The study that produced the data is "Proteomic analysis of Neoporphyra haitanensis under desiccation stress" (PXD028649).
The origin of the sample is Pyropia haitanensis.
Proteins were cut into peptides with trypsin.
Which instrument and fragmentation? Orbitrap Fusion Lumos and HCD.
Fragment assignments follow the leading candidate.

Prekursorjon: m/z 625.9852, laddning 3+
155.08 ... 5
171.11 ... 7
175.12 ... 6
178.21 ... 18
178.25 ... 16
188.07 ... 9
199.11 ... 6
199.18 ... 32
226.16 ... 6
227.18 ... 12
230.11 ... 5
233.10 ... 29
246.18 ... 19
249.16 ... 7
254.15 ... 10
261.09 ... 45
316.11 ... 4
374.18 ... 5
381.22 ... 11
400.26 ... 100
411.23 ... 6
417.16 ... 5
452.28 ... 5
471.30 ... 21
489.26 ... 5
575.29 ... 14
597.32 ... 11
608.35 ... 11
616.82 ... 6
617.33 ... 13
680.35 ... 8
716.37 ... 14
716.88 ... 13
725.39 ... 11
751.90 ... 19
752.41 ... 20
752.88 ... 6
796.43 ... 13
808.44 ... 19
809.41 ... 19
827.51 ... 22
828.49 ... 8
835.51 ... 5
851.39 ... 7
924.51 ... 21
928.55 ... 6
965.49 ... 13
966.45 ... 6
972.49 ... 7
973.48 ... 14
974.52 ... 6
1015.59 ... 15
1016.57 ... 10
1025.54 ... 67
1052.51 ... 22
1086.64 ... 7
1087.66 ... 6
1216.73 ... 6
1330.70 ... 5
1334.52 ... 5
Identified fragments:
246.18	y_2
489.26	y_4
827.51	y_7
928.55	y_8
1015.59	y_9
1086.64	y_10
1330.70	y_12
716.37	y_13^2
751.90	y_14^2
808.44	y_15^2
261.09	b_2
374.18	b_3
233.10	a_2
417.16	ATDE internal
First choice: MEIATDEASTPIKQDVK
Match confidence: 99%
Elemental formula: C79H134N20O30S; Matched intensity: 25%; From protein: Uncharacterized protein (I4F81_012472, A0ACC3CIR9); Protein positions: 128-144; Measured neutral mass: 1874.934 Da; Residues the ladder does not order: M1-E2, D6-E7, P11-K13, Q14-D15, V16-K17